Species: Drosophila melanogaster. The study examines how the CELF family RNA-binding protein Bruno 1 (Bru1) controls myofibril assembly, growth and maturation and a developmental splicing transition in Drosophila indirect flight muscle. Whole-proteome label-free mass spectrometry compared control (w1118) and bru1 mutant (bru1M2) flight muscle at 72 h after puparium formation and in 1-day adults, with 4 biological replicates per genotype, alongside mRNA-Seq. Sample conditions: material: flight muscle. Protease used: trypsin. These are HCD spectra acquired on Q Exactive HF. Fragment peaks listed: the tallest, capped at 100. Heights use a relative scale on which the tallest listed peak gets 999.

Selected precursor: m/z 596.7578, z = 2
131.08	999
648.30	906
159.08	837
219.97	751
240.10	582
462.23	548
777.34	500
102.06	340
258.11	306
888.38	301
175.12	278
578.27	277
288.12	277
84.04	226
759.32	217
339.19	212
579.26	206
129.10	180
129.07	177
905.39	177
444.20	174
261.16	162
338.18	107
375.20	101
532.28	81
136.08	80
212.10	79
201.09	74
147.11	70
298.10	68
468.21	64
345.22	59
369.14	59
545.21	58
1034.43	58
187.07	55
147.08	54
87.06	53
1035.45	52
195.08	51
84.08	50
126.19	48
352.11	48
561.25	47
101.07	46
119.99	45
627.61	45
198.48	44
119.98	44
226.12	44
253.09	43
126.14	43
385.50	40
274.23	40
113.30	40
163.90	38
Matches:
1. SAEQEGESNNK: very strong
Chemical formula: C45H73N15O23 | Precursor error: +0.6 ppm | Share of listed intensity explained: 69% | Protein match: A-kinase anchor protein 200 (Akap200, Q9VLL3) | Location: 715-725 | Neutral mass: 1191.501 Da
Matched peaks:
* 84.04 = imm E-H2O
* 84.08 = imm K-NH3
* 87.06 = imm N
* 101.07 = imm Q
* 102.06 = imm E
* 129.10 = y1-H2O+
* 131.08 = a2+
* 147.11 = y1+
* 159.08 = b2+
* 187.07 = EG internal
* 201.09 = AE internal
* 240.10 = EQ-H2O internal
* 258.11 = EQ internal
* 261.16 = y2+
* 288.12 = b3+
* 375.20 = y3+
* 444.20 = y8-H2O++
* 462.23 = y4+
* 545.21 = b5+
* 648.30 = y6+
* 759.32 = y7-H2O+
* 777.34 = y7+
* 888.38 = y8-NH3+
* 905.39 = y8+
* 1034.43 = y9+